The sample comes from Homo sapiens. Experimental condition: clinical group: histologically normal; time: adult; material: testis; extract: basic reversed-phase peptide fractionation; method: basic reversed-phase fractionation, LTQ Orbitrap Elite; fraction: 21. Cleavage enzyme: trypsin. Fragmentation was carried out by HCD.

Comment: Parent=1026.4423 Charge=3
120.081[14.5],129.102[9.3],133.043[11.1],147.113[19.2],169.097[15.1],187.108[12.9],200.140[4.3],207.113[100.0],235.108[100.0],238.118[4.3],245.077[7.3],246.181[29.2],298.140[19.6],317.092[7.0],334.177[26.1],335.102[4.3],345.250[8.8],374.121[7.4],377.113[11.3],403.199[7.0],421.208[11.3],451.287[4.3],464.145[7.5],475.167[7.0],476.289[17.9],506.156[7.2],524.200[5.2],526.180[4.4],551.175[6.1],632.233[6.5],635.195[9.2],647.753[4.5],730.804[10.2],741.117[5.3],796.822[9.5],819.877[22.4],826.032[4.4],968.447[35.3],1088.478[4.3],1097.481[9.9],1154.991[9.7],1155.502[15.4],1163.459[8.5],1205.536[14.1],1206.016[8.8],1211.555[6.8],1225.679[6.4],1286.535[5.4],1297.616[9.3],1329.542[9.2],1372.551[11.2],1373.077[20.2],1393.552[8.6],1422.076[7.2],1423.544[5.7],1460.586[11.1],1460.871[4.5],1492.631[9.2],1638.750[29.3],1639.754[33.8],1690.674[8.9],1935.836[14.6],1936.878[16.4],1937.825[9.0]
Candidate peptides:
1. SFVSSC[+57.0215]TDEEPAEPEDMERFEEMVVK - 0.99
PTMs: carbamidomethylation on C6 | Share of listed intensity explained: 73% | From protein: Coiled-coil domain-containing protein 136 (CCDC136, Q96JN2) | Residues: 830-855 | Organism: Homo sapiens
Matched peaks:
120.081 imm. F
129.102 y_1-H2O
133.043 imm. C(cam)
147.113 y_1
169.097 internal-PA
187.108 internal-VS
207.113 a_2
235.108 b_2
245.077 internal-DE
246.181 y_2
298.140 internal-EPA
317.092 internal-SSC[+57.0215]-H2O
334.177 b_3
335.102 internal-SSC[+57.0215]
345.250 y_3
374.121 internal-DEE
377.113 internal-C[+57.0215]TD
403.199 b_4-H2O
421.208 b_4
464.145 internal-SC[+57.0215]TD
475.167 internal-TDEE
476.289 y_4
506.156 internal-C[+57.0215]TDE
819.877 y_13^2
968.447 y_16^2
1088.478 y_18-H2O^2
1097.481 y_18^2
1154.991 y_19^2
1155.502 y_19^2+i
1163.459 b_20-H2O^2
1205.536 y_20^2
1297.616 y_10
1638.750 y_13
1639.754 y_13+i